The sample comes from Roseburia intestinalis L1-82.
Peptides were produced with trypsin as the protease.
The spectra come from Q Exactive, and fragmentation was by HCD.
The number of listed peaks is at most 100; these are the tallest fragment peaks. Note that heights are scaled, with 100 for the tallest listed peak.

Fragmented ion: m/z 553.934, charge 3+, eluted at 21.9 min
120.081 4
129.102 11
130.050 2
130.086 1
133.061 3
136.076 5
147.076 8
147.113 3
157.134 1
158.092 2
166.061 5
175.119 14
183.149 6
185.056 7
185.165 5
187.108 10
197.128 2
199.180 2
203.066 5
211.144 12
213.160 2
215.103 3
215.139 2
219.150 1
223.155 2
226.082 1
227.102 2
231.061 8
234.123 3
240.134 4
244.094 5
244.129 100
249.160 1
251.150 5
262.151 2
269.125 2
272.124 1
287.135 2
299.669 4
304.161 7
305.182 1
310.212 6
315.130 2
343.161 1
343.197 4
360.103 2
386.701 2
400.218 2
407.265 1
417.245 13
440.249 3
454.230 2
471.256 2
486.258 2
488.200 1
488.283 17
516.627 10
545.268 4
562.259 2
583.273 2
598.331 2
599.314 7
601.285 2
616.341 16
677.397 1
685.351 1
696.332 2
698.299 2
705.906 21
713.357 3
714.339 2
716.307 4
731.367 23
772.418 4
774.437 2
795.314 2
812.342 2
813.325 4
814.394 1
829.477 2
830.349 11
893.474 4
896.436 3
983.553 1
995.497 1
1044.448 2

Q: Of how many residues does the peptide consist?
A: 14 residues.

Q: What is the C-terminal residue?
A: R, arginine.

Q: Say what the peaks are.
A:
y1-NH3: 158.092
y1: 175.119
a2: 203.066
b2: 231.061
y2-NH3: 287.135
y5-H2O²⁺: 299.669
y2: 304.161
int. DQA: 315.130
int. IDN: 343.161
b3: 360.103
y3-NH3: 400.218
y3: 417.245
y4-NH3: 471.256
int. DEKI: 486.258
b4: 488.200
y4: 488.283
b5-H2O: 583.273
y5-H2O: 598.331
y5-NH3: 599.314
b5: 601.285
y5: 616.341
b6-H2O: 698.299
y6-H2O: 713.357
y6-NH3: 714.339
b6: 716.307
y6: 731.367
b7-H2O: 812.342
b7-NH3: 813.325
b7: 830.349
b9: 1044.448

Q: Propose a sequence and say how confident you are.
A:
  DDEKIDNVDQALER	near certain, 99%

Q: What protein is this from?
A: Cobalt chelatase (CbiK) (cbiK, C7GBL6), residues 196 to 209.

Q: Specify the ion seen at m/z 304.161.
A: It is y2 at m/z 304.161: the last 2 residues (ER), charge 1+.

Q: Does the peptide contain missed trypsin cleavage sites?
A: The peptide has 1, after K4.

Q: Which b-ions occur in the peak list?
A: b2, b3, b4, b5, b6, b7 and b9.